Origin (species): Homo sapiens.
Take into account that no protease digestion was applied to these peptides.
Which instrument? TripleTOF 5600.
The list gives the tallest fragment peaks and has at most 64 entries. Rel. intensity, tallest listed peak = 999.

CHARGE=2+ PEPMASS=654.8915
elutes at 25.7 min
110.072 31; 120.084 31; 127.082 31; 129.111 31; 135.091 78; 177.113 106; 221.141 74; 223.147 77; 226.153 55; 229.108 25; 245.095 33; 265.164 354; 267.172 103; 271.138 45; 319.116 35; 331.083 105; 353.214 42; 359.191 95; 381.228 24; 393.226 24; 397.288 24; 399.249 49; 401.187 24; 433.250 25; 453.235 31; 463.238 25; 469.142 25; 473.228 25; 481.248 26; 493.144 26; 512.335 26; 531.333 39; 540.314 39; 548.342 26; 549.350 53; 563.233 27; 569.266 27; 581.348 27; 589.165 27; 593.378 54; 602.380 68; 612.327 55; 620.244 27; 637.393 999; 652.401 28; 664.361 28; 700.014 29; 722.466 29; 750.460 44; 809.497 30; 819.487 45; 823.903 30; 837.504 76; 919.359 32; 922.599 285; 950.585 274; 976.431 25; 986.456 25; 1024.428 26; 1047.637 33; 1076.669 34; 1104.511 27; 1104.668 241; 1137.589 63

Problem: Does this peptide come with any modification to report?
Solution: No.

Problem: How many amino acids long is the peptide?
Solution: Peptide length = 13 residues.

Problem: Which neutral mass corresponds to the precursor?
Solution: It is 1307.768 Da, since (m/z − 1.00728) × 2 gives that value.

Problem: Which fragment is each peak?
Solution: 637.393 is b6; 922.599 is a9; 950.585 is b9; 1104.668 is b11; 359.191 is y4; 837.504 is b8; 602.380 is b12++; 593.378 is b12-H2O++; 819.487 is b8-H2O; 271.138 is b3; 750.460 is b7; 540.314 is b5; 1076.669 is a11; 1047.637 is b10; 129.111 is imm. R; 809.497 is a8; 722.466 is a7; 512.335 is a5

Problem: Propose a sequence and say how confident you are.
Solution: AAQLRPISLPGVS [0.99]